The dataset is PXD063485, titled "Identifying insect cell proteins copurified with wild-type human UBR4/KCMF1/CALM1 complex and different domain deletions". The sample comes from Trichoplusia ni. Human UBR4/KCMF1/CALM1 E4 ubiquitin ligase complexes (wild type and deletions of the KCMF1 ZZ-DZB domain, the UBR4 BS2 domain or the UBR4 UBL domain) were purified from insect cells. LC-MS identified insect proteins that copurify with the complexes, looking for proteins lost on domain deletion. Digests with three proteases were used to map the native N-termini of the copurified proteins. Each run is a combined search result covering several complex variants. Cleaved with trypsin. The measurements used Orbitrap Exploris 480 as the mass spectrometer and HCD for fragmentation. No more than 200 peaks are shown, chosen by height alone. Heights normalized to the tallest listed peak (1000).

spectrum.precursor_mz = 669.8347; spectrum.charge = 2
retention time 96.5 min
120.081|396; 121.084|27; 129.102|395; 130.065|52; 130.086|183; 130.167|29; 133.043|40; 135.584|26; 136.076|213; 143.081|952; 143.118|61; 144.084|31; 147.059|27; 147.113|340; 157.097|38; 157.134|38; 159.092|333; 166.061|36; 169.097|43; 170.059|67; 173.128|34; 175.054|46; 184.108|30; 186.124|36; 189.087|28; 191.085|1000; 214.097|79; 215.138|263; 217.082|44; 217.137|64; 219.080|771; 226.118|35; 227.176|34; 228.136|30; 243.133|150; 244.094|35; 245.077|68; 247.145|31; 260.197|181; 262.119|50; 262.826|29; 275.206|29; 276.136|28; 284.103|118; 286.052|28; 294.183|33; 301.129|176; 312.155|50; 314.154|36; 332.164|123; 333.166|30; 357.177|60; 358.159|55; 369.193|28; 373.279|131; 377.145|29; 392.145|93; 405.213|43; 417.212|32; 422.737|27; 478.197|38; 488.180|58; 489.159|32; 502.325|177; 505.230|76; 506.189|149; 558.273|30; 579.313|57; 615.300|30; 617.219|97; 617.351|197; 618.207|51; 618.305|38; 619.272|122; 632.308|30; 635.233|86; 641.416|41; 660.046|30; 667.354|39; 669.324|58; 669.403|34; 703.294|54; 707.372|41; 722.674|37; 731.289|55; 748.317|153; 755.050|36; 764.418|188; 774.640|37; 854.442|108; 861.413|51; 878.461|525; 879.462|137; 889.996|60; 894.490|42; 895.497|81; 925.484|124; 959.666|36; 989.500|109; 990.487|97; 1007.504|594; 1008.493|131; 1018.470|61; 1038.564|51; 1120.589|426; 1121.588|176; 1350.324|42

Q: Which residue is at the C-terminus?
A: Lysine, K.

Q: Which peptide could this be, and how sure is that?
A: SMLENFDEIIK
Est. probability: 0.99
Alternative assignments: none in contention

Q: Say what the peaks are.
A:
m/z 147.113: y1
m/z 260.197: y2
m/z 373.279: y3
m/z 502.325: y4
m/z 617.351: y5
m/z 764.418: y6
m/z 878.461: y7
m/z 1007.504: y8
m/z 1120.589: y9
m/z 219.080: b2
m/z 332.164: b3
m/z 129.102: y1-H2O
m/z 130.086: y1-NH3
m/z 989.500: y8-H2O
m/z 314.154: b3-H2O
m/z 191.085: a2
m/z 215.138: int(LE-CO)
m/z 217.082: int(DE-CO)
m/z 227.176: int(II)
m/z 243.133: int(LE)
m/z 244.094: int(EN)
m/z 245.077: int(DE)
m/z 262.119: int(NF)
m/z 357.177: int(LEN)
m/z 358.159: int(DEI)
m/z 377.145: int(NFD)
m/z 392.145: int(FDE)
m/z 505.230: int(FDEI)
m/z 506.189: int(ENFD)
m/z 120.081: imm F
m/z 121.084: imm F 13C
m/z 333.166: b3 13C
m/z 879.462: y7 13C
m/z 1121.588: y9 13C

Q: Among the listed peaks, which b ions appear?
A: b2 and b3.

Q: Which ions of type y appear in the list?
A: y1, y2, y3, y4, y5, y6, y7, y8 and y9.